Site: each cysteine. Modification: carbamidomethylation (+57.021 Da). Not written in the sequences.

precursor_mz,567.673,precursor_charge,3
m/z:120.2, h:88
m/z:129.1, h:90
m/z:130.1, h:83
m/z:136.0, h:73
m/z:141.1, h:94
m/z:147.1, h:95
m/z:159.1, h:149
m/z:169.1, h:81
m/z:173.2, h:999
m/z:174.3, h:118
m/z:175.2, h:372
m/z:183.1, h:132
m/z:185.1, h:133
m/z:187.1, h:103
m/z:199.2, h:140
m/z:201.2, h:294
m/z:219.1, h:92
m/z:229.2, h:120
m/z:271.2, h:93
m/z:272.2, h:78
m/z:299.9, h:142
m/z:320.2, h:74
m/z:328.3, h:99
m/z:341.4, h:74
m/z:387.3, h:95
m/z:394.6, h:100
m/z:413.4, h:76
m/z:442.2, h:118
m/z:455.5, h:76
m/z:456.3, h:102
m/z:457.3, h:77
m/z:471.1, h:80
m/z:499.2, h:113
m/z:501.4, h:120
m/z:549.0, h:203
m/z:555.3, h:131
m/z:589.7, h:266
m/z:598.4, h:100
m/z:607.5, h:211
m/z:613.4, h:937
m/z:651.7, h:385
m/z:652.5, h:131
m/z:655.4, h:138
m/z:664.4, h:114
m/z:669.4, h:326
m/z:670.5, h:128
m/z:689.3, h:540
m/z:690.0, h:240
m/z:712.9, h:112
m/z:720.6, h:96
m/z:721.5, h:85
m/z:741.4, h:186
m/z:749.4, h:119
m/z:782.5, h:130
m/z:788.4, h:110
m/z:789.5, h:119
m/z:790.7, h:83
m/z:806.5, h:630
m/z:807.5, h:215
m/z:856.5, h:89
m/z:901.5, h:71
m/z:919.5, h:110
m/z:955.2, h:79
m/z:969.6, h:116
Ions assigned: 175.2 -> y1 +R | 387.3 -> y3 +VI | 501.4 -> y4 +N | 749.4 -> y6 +TF | 806.5 -> y7 +G | 919.5 -> y8 +I | 456.3 -> b4 | 555.3 -> b5 +V | 669.4 -> b6 +N | 782.5 -> b7 +L | 271.2 -> y2-NH3 | 901.5 -> y8-H2O | 120.2 -> immonium F | 670.5 -> b6 13C | 807.5 -> y7 13C
Top candidate: KVVEVNLIGTFNVIR, 99%
Elemental formula: C78H133N21O21
Bond coverage: 9 of 14
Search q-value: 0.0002
Protein match: Short-chain dehydrogenase/reductase SDR (MSMEI_5049, I7FRR6)
Species: Mycolicibacterium smegmatis
Neutral mass: 1699.997 Da
Order not fixed by the main ion series: K1-E4, T10-F11, V13-I14

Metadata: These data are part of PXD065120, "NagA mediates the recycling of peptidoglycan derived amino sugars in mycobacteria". Origin (species): Mycolicibacterium smegmatis. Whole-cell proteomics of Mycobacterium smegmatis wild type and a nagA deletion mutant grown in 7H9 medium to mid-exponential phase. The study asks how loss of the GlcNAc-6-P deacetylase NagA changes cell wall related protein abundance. Sample details: material: whole cells; medium: Middlebrook 7H9; time: mid-exponential phase (OD600 0.8); genotype: wild type. Digested with trypsin. Instrument used: Orbitrap Fusion. Fragment masses are of low resolution, good to about 0.5 m/z.